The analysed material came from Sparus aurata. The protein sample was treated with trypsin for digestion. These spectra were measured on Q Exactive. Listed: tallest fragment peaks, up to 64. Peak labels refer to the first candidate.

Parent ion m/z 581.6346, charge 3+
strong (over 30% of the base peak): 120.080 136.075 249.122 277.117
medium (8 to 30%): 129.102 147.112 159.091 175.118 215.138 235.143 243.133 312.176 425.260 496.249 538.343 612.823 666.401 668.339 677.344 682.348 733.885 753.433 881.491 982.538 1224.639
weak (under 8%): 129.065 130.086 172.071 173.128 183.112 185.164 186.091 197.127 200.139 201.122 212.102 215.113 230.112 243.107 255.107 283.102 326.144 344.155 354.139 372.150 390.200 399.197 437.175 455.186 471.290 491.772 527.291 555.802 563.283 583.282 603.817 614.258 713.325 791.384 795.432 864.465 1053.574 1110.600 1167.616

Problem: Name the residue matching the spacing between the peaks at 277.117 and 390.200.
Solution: The separation is 113.083, consistent with leucine or isoleucine (L/I) at residue mass 113.084.

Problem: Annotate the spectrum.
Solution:
175.118  y1
312.176  y2
425.260  y3
538.343  y4
666.401  y5
753.433  y6
881.491  y7
982.538  y8
491.772  y8(2+)
1053.574  y9
527.291  y9(2+)
1110.600  y10
555.802  y10(2+)
1167.616  y11
1224.639  y12
612.823  y12(2+)
677.344  y13(2+)
733.885  y14(2+)
277.117  b2
390.200  b3
864.465  y7-NH3
603.817  y12-H2O(2+)
668.339  y13-H2O(2+)
249.122  a2
129.065  int. GA
172.071  int. GGG
212.102  int. TQ-H2O
215.138  int. EI-CO
230.112  int. TQ
243.107  int. GGGA
243.133  int. EI
326.144  int. QSQ-H2O
344.155  int. QSQ
120.080  F immonium

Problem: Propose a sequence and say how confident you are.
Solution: {"FEIEGGGATQSQLLHR": "99%"}

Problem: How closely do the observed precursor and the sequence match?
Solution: Computed m/z 581.6322, giving +4.1 ppm error.

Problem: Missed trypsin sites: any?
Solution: The peptide contains none.